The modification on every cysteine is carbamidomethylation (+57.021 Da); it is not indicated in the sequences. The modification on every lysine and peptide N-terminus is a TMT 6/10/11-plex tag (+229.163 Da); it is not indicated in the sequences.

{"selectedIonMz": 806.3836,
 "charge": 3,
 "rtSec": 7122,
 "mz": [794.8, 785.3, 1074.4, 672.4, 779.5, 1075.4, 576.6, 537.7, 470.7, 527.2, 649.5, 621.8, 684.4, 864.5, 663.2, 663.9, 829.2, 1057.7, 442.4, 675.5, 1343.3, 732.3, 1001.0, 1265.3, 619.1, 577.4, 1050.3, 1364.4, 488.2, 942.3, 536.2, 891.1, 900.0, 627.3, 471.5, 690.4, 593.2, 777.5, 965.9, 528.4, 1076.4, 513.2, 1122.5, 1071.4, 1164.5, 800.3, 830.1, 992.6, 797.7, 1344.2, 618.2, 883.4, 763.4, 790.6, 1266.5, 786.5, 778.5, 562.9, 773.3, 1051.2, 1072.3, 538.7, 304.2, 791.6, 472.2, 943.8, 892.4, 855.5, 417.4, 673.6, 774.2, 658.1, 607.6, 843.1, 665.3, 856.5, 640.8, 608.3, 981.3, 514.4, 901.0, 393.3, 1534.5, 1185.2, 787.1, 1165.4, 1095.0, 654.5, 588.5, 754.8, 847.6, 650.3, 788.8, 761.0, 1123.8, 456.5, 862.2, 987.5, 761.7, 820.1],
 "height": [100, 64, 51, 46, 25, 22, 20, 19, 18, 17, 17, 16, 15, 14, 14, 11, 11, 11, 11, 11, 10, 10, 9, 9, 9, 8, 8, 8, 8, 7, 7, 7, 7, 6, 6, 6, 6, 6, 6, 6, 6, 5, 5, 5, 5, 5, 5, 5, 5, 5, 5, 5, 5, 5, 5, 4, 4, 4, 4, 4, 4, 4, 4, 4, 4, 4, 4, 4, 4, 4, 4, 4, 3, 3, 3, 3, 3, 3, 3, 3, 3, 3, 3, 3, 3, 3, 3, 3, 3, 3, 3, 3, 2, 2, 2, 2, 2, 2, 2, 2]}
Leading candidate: ASM[Oxidation]MYLENGTPDTAAMALER (prob. 50%); ASMM[Oxidation]YLENGTPDTAAMALER (prob. 45%)
Precursor neutral mass: 2416.129 Da
Annotated peaks (first sequence): {"y4": 488.2, "y10++": 537.7, "y5": 619.1, "b9++": 621.8, "b10-H2O++": 663.2, "b10++": 672.4, "y15++": 794.8, "b5": 829.2, "b5 iso1": 830.1, "y8": 862.2, "b14++": 864.5, "b6": 942.3, "b17++": 1001.0, "b18++": 1057.7, "b7": 1071.4, "b7 iso1": 1072.3, "y10": 1074.4, "y10 iso1": 1075.4, "b10": 1343.3, "b10 iso1": 1344.2}

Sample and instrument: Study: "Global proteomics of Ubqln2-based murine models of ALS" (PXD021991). The study's record names Homo sapiens and Mus musculus. The sample: material: hippocampus; tmt channels: Ubqln2 knockout and wild type littermates mixed; method: TMT10-plex SPS-MS3, Orbitrap Fusion; fraction: 4. Proteolytic enzyme: trypsin. Spectra were acquired by CID fragmentation. Expect fragment mass errors of up to 0.5 m/z.